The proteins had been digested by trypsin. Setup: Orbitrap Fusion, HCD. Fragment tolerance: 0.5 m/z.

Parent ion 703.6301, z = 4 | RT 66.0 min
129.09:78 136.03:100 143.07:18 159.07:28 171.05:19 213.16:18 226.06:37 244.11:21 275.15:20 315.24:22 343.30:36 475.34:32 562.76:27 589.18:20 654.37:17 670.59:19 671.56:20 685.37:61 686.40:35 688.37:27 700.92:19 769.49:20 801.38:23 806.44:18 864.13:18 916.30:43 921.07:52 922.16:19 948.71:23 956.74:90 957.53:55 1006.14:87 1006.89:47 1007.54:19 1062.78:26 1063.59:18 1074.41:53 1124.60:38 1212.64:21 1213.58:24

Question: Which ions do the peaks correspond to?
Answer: y2 = 275.15, y4 = 475.34, y6 = 685.37, y11 = 1212.64, y15(2+) = 806.44, y16(2+) = 864.13, y17(2+) = 921.07, y18(2+) = 956.74, y19(2+) = 1006.14, y20(2+) = 1062.78, b3 = 244.11, b7 = 688.37, b8 = 801.38, y1-H2O = 129.09, b3-H2O = 226.06, a2 = 159.07, a4 = 315.24, b4 or y6(2+) = 343.30, immonium Y = 136.03, y6 iso1 = 686.40

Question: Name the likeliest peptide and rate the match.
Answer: VSGVECLIVANDATVKGGSYYPITVKK (prob. 0.99)